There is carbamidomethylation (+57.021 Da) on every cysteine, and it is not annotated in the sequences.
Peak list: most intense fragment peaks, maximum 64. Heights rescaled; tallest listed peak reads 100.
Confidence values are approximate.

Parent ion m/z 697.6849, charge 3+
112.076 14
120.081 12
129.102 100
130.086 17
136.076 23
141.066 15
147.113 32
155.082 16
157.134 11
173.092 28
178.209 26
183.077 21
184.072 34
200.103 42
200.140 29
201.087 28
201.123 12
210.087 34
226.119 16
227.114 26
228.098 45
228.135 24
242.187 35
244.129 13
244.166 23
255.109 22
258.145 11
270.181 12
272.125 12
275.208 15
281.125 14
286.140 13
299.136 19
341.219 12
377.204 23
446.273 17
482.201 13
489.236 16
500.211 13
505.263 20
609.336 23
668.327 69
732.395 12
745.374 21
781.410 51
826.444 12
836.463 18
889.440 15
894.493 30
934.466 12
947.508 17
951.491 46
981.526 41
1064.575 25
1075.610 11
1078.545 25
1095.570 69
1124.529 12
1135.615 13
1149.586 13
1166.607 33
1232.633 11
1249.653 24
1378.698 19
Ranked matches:
* EALN(deam)GVQENAIN(deam)NLYGNKK, strong, 90%
* EALN(deam)GVQENAINN(deam)LYGNKK, very weak, 5%
These differ only in where the modification sits.
Calculated monoisotopic mass: 2090.0280 Da; Share of listed intensity explained: 35%; Bonds covered: 12 of 18
Marked peaks (best match):
147.113: y(1) +K
275.208: y(2) +K
446.273: y(4) +GN
609.336: y(5) +Y
836.463: y(7) +NL
951.491: y(8) +N(deam)
1064.575: y(9) +I
1135.615: y(10) +A
1249.653: y(11) +N
1378.698: y(12) +E
889.440: y(16)++
201.087: b(2) +EA
129.102: y(1)-H2O
130.086: y(1)-NH3
934.466: y(8)-NH3
1232.633: y(11)-NH3
745.374: y(13)-NH3++
183.077: b(2)-H2O
173.092: a(2)
272.125: internal-N(deam)GV
286.140: internal-LN(deam)G
136.076: imm. Y

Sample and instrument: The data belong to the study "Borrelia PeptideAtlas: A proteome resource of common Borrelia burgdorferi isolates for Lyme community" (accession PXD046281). The specimen is from Borreliella burgdorferi. The sample: run type: fraction series; strain: B31-5A4; extract: total proteome, high pH reversed-phase fractionation; fraction: fraction 11.